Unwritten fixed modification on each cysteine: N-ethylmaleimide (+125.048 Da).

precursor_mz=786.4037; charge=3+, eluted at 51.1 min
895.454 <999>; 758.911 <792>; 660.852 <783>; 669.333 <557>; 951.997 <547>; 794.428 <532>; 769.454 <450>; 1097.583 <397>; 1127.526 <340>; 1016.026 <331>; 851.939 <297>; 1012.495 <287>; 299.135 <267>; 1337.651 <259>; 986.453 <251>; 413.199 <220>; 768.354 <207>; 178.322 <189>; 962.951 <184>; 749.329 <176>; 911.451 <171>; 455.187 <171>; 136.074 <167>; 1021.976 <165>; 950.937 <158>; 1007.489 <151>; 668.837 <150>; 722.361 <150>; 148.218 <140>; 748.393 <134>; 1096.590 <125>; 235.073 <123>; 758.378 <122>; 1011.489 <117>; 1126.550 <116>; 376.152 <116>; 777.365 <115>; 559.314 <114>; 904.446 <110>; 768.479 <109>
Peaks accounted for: 660.852 [y15++], 758.911 [y17++ +PV], 794.428 [y18++ +A], 851.939 [y19++ +D], 895.454 [y20++ +S], 951.997 [y21++ +L], 1016.026 [y22++ +Q], 455.187 [b3 +YYQ], 299.135 [a2], 136.074 [imm. Y]
Proposed peptide: YYQLSDAPVPPRPVGGGGGTAAAR, high
Modified residues: none
Elemental formula: C104H161N31O32
Monoisotopic mass: 2356.1924 Da
Error: -1.3 ppm
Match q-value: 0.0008
Precursor neutral mass: 2356.189 Da
Residues the ladder does not order: P8-V9, P10-R24

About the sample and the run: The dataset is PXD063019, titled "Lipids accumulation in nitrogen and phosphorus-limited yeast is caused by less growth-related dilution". The study's record names Yarrowia lipolytica and Rhodotorula toruloides. Sample conditions: strain: IFO0880; material: cells; method: label-free data-dependent acquisition, Orbitrap Fusion Lumos. The digest was prepared with trypsin. Ion dissociation was performed by HCD.